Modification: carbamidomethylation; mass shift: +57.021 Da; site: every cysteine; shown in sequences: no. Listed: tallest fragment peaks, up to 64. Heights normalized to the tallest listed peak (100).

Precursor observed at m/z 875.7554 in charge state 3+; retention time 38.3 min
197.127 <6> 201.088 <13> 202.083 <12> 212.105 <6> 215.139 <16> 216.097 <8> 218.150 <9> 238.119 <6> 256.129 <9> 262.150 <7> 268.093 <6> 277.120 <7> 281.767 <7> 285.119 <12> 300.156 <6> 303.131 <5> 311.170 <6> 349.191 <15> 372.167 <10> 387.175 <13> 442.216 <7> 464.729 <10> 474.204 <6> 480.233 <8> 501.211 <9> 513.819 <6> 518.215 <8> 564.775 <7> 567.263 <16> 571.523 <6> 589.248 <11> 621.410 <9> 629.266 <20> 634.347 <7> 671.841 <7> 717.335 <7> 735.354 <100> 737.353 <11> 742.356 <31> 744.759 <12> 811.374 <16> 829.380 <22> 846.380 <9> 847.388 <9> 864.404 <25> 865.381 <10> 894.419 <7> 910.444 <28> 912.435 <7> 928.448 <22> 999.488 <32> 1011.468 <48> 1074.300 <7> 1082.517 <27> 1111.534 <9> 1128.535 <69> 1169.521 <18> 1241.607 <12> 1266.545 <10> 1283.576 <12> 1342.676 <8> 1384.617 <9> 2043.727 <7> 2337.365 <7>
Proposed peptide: AYHEQLSVAEITNSAFEPASMMAK
Chance of being right: 0.90
Modifications: none
Elemental formula: C114H177N29O38S2
Mass error: +7.3 ppm
Matched intensity: 81%
Bond coverage: 19 of 23
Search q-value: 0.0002
From protein: Tubulin alpha chain (P10873)
Measured neutral mass: 2624.244 Da
Residues whose order the peaks leave open: A1-H3, P18-A19, A23-K24
Matched peaks: 218.150 y(2) | 349.191 y(3) | 480.233 y(4) | 567.263 y(5) | 735.354 y(7) | 864.404 y(8) | 1011.468 y(9) | 1082.517 y(10) | 1169.521 y(11) | 1283.576 y(12) | 1384.617 y(13) | 372.167 b(3) | 501.211 b(4) | 629.266 b(5) | 742.356 b(6) | 829.380 b(7) | 928.448 b(8) | 464.729 b(8)^2 | 999.488 b(9) | 1128.535 b(10) | 564.775 b(10)^2 | 1241.607 b(11) | 1342.676 b(12) | 671.841 b(12)^2 | 717.335 y(7)-H2O | 846.380 y(8)-H2O | 1266.545 y(12)-NH3 | 811.374 b(7)-H2O | 910.444 b(8)-H2O | 197.127 IT-H2O internal | 201.088 AE internal | 202.083 NS internal | 215.139 IT internal | 216.097 TN internal | 238.119 PAS-H2O internal | 256.129 PAS internal | 277.120 FE internal | 285.119 TNS-H2O internal | 300.156 VAE internal | 303.131 TNS internal | 589.248 PASMMA internal | 847.388 y(8)-H2O M+1

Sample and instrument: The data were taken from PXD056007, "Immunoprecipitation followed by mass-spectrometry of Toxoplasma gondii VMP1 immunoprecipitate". Taxon: Toxoplasma gondii RH. Experimental condition: strain: RH TIR1; material: tachyzoites grown in human foreskin fibroblasts; genotype: parental (RHTIR1); treatment: no auxin (IAA); time: 48 h post-infection; extract: anti-HA immunoprecipitate. Enzyme: trypsin. Fragmentation was carried out by HCD, with Q Exactive HF as the instrument.